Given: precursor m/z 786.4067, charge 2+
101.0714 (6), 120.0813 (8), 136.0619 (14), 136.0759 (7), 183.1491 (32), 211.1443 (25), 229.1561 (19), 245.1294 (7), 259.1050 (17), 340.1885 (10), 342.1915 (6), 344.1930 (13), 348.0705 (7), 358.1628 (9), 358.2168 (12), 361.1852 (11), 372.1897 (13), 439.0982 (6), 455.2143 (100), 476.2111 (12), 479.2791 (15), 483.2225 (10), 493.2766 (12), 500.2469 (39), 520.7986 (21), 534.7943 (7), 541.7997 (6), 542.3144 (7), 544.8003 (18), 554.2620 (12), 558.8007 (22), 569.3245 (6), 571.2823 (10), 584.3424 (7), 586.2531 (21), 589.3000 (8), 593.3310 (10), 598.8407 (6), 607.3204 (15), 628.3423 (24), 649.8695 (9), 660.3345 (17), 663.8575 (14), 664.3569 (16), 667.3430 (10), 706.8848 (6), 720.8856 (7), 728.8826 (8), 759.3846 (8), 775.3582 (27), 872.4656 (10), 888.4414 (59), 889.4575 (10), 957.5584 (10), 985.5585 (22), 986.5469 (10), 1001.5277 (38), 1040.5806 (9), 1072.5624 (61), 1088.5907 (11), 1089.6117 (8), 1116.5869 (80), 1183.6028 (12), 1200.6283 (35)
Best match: GSNLQAILDAIDEGR (very high, 99%)
Calculated mass: 1570.7951 Da | Share of listed intensity explained: 38% | From protein: Phosphoribosylglycinamide formyltransferase (purN, A0A1M6IVC9) | Measured neutral mass: 1570.799 Da | Order not shown by the fragments: G1-N3, E13-R15
Ion assignments: 361.1852 y3, 476.2111 y4, 589.3000 y5, 660.3345 y6, 775.3582 y7, 888.4414 y8, 1001.5277 y9, 1072.5624 y10, 1200.6283 y11, 259.1050 b3, 372.1897 b4, 500.2469 b5, 571.2823 b6, 1183.6028 y11-NH3, 483.2225 b5-NH3, 554.2620 b6-NH3, 667.3430 b7-NH3, 344.1930 a4, 358.1628 IDE internal, 101.0714 immonium Q

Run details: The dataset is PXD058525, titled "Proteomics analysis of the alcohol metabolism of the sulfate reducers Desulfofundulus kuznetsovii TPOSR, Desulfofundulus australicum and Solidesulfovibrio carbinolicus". Recorded for this sample: organism: Desulfofundulus kuznetsovii; strain: TPOSR; material: cells; genotype: wild type; treatment: electron donor: lactate (control); dose: 20 mM; time: mid-exponential phase; setting: 55 °C. For digestion, trypsin was used. Acquired on Orbitrap Exploris 480 with HCD.